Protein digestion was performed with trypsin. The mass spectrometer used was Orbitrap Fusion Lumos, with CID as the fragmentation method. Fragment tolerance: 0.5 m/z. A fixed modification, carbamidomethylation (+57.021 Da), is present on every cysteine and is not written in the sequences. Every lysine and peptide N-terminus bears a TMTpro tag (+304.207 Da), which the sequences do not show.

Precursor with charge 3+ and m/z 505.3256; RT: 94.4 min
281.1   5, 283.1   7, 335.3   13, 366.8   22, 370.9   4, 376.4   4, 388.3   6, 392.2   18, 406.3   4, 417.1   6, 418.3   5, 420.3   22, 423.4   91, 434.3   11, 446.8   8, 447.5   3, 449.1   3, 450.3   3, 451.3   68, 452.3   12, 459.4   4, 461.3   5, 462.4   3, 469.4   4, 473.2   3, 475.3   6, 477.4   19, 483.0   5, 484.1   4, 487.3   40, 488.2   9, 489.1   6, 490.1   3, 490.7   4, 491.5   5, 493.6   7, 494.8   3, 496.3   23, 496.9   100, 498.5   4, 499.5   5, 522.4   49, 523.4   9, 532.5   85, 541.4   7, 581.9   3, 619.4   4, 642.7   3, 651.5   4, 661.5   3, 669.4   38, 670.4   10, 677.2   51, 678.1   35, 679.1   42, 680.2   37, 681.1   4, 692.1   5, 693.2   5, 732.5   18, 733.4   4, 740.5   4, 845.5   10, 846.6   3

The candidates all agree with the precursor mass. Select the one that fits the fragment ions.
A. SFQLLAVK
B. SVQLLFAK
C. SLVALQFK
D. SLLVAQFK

Answer: B
b and y ions with a match: 3 for A, 9 for B, 3 for C and 3 for D.

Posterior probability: 99%
Ions assigned:
ion	m/z
b6 2+	496.9
b5 2+	423.4
b7 2+	532.5
y1	451.3
y2	522.4
y3	669.4
b4 2+	366.8
b1	392.2
b4	732.5
y3 2+	335.3
y1 isotope	452.3
y1-NH3	434.3
b5	845.5
y3 isotope	670.4
y2 isotope	523.4
b2	491.5
b3	619.4
b4 isotope	733.4
b5 isotope	846.6